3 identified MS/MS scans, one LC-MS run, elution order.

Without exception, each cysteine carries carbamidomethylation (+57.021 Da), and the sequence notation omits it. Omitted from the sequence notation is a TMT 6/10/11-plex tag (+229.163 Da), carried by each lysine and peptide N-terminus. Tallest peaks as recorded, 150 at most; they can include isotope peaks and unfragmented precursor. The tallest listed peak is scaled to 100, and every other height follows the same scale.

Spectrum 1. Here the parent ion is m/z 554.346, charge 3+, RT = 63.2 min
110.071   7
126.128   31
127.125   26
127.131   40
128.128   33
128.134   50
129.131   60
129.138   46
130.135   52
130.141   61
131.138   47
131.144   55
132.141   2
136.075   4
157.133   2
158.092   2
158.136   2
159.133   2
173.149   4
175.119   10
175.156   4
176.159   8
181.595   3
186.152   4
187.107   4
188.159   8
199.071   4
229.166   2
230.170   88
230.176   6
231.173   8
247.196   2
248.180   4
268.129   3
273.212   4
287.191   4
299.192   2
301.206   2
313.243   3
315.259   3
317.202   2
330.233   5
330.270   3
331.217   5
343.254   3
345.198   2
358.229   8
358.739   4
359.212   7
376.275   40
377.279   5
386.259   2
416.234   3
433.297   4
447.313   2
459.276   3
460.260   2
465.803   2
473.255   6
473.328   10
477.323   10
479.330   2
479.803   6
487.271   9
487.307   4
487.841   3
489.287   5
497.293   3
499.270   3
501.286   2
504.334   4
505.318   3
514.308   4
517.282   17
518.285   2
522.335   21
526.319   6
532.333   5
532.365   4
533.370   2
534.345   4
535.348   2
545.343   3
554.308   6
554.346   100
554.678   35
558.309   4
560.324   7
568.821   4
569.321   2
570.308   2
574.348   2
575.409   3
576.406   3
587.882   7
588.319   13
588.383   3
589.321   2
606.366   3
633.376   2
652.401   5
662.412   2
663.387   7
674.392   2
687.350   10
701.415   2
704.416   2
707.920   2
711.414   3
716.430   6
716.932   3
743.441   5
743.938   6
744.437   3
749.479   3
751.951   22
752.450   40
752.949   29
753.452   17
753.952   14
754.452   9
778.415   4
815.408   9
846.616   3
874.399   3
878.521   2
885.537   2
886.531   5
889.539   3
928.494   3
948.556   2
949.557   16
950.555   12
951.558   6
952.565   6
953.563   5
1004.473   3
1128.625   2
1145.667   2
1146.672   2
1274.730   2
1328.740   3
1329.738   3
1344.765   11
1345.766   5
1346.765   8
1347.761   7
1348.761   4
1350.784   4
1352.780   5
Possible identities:
- QEAEQLKK: 99%
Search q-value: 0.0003
Fragment annotation:
ion	m/z
y1+	376.275
y3+	846.616
y4++	487.841
y6++	587.882
y7++	652.401
b1+	358.229
b2+	487.271
b3+	558.309
b4+	687.350
b5+	815.408
b6+	928.494
y4-NH3++	479.330
a1+	330.233
a2+	459.276
p+++	554.346
whole tag	230.170
tag reporter	126.128
tag reporter	127.125
tag reporter	127.131
tag reporter	128.128
tag reporter	128.134
tag reporter	129.131
tag reporter	129.138
tag reporter	130.135
tag reporter	130.141
tag reporter	131.138
tag reporter	131.144
tag reporter M+1	132.141
whole tag M+1	231.173
y1+ M+1	377.279
p+++ M+1	554.678
y6++ M+1	588.383

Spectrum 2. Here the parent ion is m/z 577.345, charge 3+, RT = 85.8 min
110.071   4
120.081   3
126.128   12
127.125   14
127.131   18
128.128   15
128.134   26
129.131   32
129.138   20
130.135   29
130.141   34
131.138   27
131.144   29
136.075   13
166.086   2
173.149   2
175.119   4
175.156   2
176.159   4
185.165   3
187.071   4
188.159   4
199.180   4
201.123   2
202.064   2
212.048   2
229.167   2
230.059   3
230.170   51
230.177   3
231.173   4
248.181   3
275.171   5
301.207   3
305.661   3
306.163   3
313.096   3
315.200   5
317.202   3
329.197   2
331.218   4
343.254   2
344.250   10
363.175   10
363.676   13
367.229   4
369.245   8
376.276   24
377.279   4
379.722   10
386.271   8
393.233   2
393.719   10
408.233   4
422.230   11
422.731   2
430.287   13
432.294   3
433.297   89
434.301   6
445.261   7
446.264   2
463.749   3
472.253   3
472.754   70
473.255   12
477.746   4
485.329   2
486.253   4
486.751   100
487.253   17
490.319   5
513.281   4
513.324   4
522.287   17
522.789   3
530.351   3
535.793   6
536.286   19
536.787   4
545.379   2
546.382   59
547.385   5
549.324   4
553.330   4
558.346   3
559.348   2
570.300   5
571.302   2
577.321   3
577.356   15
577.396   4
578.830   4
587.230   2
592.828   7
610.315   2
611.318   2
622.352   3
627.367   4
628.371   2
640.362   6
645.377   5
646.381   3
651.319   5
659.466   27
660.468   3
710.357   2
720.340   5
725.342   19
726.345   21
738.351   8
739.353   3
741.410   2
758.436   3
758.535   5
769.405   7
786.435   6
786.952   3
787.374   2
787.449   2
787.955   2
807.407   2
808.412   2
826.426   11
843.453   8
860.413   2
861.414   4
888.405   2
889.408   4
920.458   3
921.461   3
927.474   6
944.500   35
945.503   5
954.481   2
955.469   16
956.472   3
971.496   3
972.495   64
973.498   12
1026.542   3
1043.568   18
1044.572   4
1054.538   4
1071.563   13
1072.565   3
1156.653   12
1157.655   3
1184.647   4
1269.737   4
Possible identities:
- RPSSEGEVLLGK: 99%
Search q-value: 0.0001
Fragment annotation:
ion	m/z
y1+	376.276
y2+	433.297
y3+	546.382
y4+	659.466
y5+	758.535
b1+	386.271
b4++	329.197
b5+	786.435
b5++	393.719
b6+	843.453
b6++	422.230
b7+	972.495
b7++	486.751
b8+	1071.563
b8++	536.286
b9+	1184.647
b9++	592.828
b3-NH3+	553.330
b4-NH3+	640.362
b5-NH3+	769.405
b6-NH3+	826.426
b7-H2O+	954.481
b7-NH3+	955.469
b7-H2O++	477.746
b8-NH3+	1054.538
a5+	758.436
a7+	944.500
a8+	1043.568
a9+	1156.653
int(EG)	187.071
int(PSSEGE)	587.230
whole tag	230.170
tag reporter	126.128
tag reporter	127.125
tag reporter	127.131
tag reporter	128.128
tag reporter	128.134
tag reporter	129.131
tag reporter	129.138
tag reporter	130.135
tag reporter	130.141
tag reporter	131.138
tag reporter	131.144
whole tag M+1	231.173
y1+ M+1	377.279
b6++ M+1	422.731
y2+ M+1	434.301
b7++ M+1	487.253
b8++ M+1	536.787
y3+ M+1	547.385
y4+ M+1	660.468
a7+ M+1	945.503
b7-NH3+ M+1	956.472
b7+ M+1	973.498
a8+ M+1	1044.572
b8+ M+1	1072.565
a9+ M+1	1157.655

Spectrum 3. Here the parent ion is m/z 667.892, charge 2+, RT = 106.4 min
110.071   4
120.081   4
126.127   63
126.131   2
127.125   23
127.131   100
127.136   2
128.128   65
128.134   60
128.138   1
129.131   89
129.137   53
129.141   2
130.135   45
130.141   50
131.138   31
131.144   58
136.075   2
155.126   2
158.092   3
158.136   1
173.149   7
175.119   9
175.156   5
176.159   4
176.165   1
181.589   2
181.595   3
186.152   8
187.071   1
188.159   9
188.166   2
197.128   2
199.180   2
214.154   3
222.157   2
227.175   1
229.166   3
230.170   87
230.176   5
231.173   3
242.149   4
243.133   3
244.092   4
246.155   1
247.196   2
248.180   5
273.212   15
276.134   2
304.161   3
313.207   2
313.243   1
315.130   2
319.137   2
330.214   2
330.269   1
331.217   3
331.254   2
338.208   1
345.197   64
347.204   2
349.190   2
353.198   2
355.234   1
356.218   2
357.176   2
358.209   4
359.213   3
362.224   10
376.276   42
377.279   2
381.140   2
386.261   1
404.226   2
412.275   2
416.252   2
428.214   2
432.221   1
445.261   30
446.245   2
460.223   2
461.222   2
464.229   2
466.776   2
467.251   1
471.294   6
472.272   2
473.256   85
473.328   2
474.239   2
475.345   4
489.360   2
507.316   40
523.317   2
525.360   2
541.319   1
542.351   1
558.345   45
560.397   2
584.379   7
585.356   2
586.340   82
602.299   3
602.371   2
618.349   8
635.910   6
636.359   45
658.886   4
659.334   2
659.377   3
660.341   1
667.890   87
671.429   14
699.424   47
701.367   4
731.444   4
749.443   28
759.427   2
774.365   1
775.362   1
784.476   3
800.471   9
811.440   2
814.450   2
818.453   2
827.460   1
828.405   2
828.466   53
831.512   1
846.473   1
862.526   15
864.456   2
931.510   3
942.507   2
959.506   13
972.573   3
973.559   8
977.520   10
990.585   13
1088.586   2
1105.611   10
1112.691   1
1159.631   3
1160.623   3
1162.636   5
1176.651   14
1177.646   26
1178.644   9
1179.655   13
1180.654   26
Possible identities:
- DQLIEMK: 99%
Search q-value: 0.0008
Fragment annotation:
ion	m/z
y1+	376.276
y2+	507.316
y3+	636.359
y4+	749.443
y5+	862.526
y6+	990.585
b1+	345.197
b2+	473.256
b3+	586.340
b4+	699.424
b5+	828.466
b6+	959.506
y3-H2O+	618.349
y6-H2O+	972.573
y6-NH3+	973.559
b5-NH3+	811.440
a2+	445.261
a3+	558.345
a4+	671.429
a5+	800.471
a6+	931.510
p-H2O++	658.886
p-NH3++	659.377
p++	667.890
int(LI-CO)	199.180
int(QL-CO)	214.154
int(LI)	227.175
int(QL)	242.149
int(IE)	243.133
int(LIE-H2O)	338.208
int(QLI)	355.234
int(LIE)	356.218
whole tag	230.170
tag reporter	126.127
tag reporter	126.131
tag reporter	127.125
tag reporter	127.131
tag reporter	127.136
tag reporter	128.128
tag reporter	128.134
tag reporter	128.138
tag reporter	129.131
tag reporter	129.137
tag reporter	129.141
tag reporter	130.135
tag reporter	130.141
tag reporter	131.138
tag reporter	131.144
whole tag M+1	231.173
y1+ M+1	377.279

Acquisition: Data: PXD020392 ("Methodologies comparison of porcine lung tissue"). The sample derives from Sus scrofa domesticus. The study compares lung proteomes of control pigs and pigs that breathed hydrogen sulfide, using this as a test case for MS2, SPS-MS3 and real-time-search MS3 acquisition of TMT-labelled peptides. All conditions are pooled in one TMT 11-plex, so each run holds a mix of control and H2S samples and differs only in acquisition method. Lung proteins extracted by boiling in SDS/NP-40 lysis buffer, BCA and in-gel quantitation, TMT 11-plex labelling, peptide fractionation, Orbitrap LC-MS with MS2, SPS-MS3 or RTS-MS3 acquisition. Sample details: material: lung tissue; tmt mix: control and hydrogen sulfide inhalation lung samples; fraction: fraction 4. Cleaved with trypsin. Instrument: Orbitrap Fusion Lumos (fragmentation by HCD).